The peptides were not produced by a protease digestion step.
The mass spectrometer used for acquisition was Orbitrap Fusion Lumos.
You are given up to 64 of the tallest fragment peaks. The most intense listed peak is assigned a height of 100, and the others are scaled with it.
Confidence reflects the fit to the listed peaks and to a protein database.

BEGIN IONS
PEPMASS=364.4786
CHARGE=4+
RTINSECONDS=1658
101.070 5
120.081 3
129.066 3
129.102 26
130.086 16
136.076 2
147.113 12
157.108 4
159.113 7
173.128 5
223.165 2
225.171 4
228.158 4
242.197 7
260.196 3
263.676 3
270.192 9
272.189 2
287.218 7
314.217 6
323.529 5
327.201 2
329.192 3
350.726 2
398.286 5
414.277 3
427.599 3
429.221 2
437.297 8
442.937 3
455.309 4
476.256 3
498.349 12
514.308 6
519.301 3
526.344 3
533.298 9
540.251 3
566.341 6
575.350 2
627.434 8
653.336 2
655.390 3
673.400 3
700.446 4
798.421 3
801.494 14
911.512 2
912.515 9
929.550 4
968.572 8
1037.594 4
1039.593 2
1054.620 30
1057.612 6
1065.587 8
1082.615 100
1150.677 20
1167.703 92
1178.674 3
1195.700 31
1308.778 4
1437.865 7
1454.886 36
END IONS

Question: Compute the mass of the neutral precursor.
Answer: 1453.885 Da, from (m/z − 1.00728) × 4.

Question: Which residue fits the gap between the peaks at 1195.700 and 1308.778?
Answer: Gap of 113.078 observed, consistent with residue mass 113.084 for leucine or isoleucine (L/I).

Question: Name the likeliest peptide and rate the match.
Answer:
  RLKGAQTGRNLLK (high, 99%)

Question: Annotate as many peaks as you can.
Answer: [(147.11, "y1"), (260.20, "y2"), (700.45, "y6"), (350.73, "y6++"), (801.49, "y7"), (929.55, "y8"), (1057.61, "y10"), (270.19, "b2"), (398.29, "b3"), (455.31, "b4"), (228.16, "b4++"), (526.34, "b5"), (263.68, "b5++"), (968.57, "b9"), (323.53, "b9+++"), (1082.62, "b10"), (1195.70, "b11"), (1308.78, "b12"), (129.10, "y1-H2O"), (130.09, "y1-NH3"), (1039.59, "y10-H2O"), (1167.70, "y11-H2O"), (437.30, "b4-H2O"), (1065.59, "b10-NH3"), (533.30, "b10-NH3++"), (1178.67, "b11-NH3"), (242.20, "a2"), (498.35, "a5"), (1054.62, "a10"), (1454.89, "p"), (129.07, "int. GA"), (429.22, "int. TGRN"), (101.07, "imm. Q")]

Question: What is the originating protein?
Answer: V-type proton ATPase subunit D (ATP6V1D, Q9Y5K8), residues 22 to 34.

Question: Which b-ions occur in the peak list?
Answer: b2, b3, b4, b5, b9, b10, b11 and b12.

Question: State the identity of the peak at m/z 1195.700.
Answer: Ion: b11. m/z: 1195.700. Corresponds to the first 11 residues (RLKGAQTGRNL), charge 1+.

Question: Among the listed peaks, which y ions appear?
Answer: y1, y2, y6, y7, y8 and y10.